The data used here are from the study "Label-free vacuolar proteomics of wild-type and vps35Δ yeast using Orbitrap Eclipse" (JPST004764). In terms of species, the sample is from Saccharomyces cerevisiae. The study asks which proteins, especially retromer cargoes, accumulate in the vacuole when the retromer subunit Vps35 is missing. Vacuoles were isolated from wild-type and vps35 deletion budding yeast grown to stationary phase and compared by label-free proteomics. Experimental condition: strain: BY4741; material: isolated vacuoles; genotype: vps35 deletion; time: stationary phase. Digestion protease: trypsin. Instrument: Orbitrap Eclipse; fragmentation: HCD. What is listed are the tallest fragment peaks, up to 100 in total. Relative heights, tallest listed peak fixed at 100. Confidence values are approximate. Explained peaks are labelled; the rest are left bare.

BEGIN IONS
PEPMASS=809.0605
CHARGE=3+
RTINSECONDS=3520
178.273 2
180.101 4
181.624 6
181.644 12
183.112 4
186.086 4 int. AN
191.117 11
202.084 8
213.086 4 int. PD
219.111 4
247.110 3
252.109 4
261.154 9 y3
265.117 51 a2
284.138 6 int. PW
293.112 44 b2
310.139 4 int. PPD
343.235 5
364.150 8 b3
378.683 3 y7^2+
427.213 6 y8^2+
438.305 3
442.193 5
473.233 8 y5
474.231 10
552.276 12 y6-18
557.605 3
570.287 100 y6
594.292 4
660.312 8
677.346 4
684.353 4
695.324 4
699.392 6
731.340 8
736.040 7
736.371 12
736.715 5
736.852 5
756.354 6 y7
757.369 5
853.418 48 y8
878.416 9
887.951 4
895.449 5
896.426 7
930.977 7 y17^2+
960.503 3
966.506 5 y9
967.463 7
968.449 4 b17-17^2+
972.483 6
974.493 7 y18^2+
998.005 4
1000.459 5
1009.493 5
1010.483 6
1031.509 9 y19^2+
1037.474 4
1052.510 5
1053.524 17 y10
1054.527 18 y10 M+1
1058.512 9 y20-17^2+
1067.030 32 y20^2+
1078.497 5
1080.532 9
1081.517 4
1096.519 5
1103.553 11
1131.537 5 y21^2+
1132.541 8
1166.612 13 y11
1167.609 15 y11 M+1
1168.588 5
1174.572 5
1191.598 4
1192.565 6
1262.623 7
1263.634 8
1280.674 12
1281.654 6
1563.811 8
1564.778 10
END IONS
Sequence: YEANSSLEDHILSLPWPPDGGK
Estimated confidence: firm
Runners-up: none
Mods: none
Formula: C109H161N27O36
Calculated mass: 2424.1598 Da
Precursor error: -0.0 ppm
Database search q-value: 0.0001
Protein: Palmitoyltransferase PFA4 (PFA4, Q12006)